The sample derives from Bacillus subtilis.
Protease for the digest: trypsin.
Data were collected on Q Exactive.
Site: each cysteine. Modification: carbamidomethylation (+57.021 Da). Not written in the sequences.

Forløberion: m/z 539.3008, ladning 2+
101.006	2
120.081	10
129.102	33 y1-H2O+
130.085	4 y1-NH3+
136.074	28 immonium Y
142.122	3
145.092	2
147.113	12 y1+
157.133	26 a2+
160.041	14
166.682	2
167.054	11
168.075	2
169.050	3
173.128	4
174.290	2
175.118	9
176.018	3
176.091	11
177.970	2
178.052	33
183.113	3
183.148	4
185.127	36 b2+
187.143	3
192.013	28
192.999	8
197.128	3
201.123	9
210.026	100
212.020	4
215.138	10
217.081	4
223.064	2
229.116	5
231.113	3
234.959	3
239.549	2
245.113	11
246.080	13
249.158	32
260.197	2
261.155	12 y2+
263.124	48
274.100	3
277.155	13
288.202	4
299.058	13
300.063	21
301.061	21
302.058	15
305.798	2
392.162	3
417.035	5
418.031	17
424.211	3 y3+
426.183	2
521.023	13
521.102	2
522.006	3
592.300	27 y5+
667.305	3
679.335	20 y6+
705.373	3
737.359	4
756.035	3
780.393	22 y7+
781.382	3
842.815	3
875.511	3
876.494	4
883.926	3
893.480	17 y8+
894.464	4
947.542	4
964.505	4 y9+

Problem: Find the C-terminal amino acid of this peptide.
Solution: Lysine, written K.

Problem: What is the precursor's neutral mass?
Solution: 1076.587 Da, calculated as (m/z − 1.00728) × 2.

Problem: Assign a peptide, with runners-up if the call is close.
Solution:
1) LALTSPAYNK: 0.99